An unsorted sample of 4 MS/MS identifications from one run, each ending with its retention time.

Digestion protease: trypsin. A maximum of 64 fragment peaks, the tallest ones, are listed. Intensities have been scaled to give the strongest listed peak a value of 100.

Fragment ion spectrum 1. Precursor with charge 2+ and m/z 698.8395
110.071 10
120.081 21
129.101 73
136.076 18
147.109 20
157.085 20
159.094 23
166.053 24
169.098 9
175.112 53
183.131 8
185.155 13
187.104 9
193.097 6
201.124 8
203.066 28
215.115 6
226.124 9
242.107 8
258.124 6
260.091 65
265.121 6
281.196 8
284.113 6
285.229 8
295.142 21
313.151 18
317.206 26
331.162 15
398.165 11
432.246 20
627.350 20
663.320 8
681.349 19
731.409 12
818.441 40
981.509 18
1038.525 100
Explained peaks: 129.101 y1-H2O+, 136.076 Imm-Y, 159.094 Imm-W, 203.066 b2+, 260.091 b3+, 398.165 b5-H2O+, 432.246 y4+, 731.409 y6+, 818.441 y7+, 981.509 y8+, 1038.525 y9+
Top candidate: SDGVGYSWIDGLK (secure)
Retention time: 49.7 min

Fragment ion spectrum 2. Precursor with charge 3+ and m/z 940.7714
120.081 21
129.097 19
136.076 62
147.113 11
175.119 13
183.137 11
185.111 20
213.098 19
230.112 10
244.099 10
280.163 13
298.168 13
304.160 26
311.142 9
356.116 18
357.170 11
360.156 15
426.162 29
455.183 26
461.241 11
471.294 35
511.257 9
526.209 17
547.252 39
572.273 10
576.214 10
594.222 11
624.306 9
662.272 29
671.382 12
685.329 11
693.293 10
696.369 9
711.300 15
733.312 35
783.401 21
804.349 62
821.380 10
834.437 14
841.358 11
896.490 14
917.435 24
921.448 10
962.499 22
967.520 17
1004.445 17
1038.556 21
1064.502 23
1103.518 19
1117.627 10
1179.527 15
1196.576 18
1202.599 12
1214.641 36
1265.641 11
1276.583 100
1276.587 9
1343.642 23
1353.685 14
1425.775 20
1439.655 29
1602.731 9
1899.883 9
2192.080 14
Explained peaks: 120.081 Imm-F, 136.076 Imm-Y, 175.119 y1+, 304.160 y2+, 360.156 internal PDF, 461.241 internal TYVP, 547.252 y4+, 594.222 b5-H2O+, 624.306 internal PSIYY, 662.272 y5+, 671.382 internal PLPSIY, 693.293 b6-H2O+, 711.300 b6+, 733.312 y6+, 804.349 y7+, 917.435 y8+, 921.448 b8+, 1064.502 y9+, 1179.527 y10+, 1276.583 y11+, 1439.655 y12+, 1602.731 y13+, 1899.883 y16+, 2192.080 y19-NH3+
Top candidate: EMSTYVPLPSIYYPDFIAAN(+0.98)QDER (secure)
Retention time: 77.3 min

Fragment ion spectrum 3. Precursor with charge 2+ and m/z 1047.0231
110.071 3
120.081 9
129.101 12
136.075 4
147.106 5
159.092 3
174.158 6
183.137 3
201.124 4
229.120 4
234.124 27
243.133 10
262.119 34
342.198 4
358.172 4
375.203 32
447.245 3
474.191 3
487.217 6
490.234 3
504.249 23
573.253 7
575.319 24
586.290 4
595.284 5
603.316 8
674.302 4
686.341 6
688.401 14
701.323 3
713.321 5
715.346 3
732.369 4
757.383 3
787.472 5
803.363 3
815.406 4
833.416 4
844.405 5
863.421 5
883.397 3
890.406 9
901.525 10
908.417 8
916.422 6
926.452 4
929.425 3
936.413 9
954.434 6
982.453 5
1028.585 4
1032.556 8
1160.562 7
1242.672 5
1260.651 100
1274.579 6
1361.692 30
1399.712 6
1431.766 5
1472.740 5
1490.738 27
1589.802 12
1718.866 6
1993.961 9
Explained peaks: 120.081 Imm-F, 201.124 y2-NH3+, 229.120 internal EV, 234.124 a2+, 243.133 internal IE, 262.119 b2+, 358.172 b3-NH3+, 375.203 b3+, 487.217 b4-NH3+, 504.249 b4+, 573.253 internal PMMNV, 575.319 y7+, 586.290 b5-NH3+, 603.316 b5+, 686.341 internal PMMNVI, 688.401 y8+, 715.346 b6-NH3+, 732.369 b6+, 787.472 y9+, 815.406 b7-H2O+, 833.416 b7+, 901.525 y10+, 1032.556 y11+, 1260.651 y13+, 1361.692 y14+, 1472.740 y15-H2O+, 1490.738 y15+, 1589.802 y16+, 1718.866 y17+
Top candidate: NFIEVETPMMNVIAGGATAK (secure)
Retention time: 63.2 min

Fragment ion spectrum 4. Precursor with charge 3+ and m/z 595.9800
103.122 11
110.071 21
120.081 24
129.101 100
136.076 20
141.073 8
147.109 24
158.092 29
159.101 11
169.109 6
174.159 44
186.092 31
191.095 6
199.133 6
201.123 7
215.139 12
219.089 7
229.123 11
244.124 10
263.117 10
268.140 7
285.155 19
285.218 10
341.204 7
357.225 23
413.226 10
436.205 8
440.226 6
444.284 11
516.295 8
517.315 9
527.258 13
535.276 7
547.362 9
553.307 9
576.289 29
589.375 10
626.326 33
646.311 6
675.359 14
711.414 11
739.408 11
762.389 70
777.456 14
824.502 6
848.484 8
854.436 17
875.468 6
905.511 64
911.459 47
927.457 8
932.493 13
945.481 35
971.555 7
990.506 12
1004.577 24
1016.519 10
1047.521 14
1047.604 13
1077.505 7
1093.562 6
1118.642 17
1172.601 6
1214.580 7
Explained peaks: 110.071 Imm-H, 136.076 Imm-Y, 158.092 y1-NH3+, 413.226 y3+, 440.226 b4+, 527.258 b5+, 576.289 y4+, 626.326 b6+, 675.359 y5+, 711.414 a7+, 739.408 b7+, 762.389 y6+, 854.436 b8+, 875.468 y7+, 911.459 b9+, 932.493 y8+, 1047.521 y9+, 1093.562 b11-H2O+
Top candidate: ARPDSVLDGISVYHTR (secure)
Retention time: 27.0 min